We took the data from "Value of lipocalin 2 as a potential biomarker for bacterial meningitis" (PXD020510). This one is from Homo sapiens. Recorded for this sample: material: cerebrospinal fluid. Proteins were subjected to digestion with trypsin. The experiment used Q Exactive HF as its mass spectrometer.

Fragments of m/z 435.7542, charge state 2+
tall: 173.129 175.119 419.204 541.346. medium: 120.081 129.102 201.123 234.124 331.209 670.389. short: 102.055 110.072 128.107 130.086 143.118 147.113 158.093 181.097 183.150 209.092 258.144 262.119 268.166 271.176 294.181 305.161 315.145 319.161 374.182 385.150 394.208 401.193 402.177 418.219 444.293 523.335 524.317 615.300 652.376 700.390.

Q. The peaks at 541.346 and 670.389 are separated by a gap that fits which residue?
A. The interval measures 129.043 and matches glutamate (E), residue mass 129.043.

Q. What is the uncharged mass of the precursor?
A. Using (m/z − 1.00728) × 2, the mass is 869.494 Da.

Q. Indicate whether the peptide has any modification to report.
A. None.

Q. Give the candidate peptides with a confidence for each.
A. SIEPIGVR
Conf.: secure, 99%
Alternatives: none

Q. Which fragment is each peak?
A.
m/z 173.13: a2
m/z 541.35: y5
m/z 175.12: y1
m/z 670.39: y6
m/z 201.12: b2
m/z 331.21: y3
m/z 652.38: y6-H2O
m/z 444.29: y4
m/z 271.18: y5 2+
m/z 158.09: y1-NH3
m/z 102.06: Imm-E
m/z 524.32: y5-NH3
m/z 268.17: PIG internal